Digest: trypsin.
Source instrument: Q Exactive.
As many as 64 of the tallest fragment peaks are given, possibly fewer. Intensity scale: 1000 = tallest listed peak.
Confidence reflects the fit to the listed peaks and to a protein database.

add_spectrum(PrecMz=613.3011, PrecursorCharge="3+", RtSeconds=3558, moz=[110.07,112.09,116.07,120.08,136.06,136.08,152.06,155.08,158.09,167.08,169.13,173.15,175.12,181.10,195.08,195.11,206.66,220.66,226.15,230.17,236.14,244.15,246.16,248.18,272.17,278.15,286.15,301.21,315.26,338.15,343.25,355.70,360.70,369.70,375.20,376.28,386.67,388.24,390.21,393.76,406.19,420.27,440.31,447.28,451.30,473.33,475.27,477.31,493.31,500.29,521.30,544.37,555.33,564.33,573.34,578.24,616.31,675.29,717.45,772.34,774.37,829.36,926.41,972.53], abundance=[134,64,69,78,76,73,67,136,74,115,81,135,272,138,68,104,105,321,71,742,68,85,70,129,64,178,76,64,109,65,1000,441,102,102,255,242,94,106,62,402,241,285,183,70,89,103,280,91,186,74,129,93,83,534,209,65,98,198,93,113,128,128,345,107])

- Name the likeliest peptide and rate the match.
  [+229.1629]-LPPPT[+79.9663]PPGPPGDAC[+57.0215]R
How sure: confident, 99%

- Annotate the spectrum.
  175.12 = y(1), 406.19 = y(3), 578.24 = y(5), 675.29 = y(6), 338.15 = y(6) 2+, 772.34 = y(7), 386.67 = y(7) 2+, 829.36 = y(8), 926.41 = y(9), 343.25 = b(1), 440.31 = b(2), 158.09 = y(1)-NH3, 717.45 = b(5)-H3PO4, 315.26 = a(1), 112.09 = R-NH3 immonium, 230.17 = intact tag

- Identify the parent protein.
  Protein lin-37 homolog (LIN37, Q96GY3), residues 163 to 177.

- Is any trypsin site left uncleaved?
  Zero missed sites.

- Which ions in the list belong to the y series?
  y1, y3, y5, y6, y7, y8 and y9.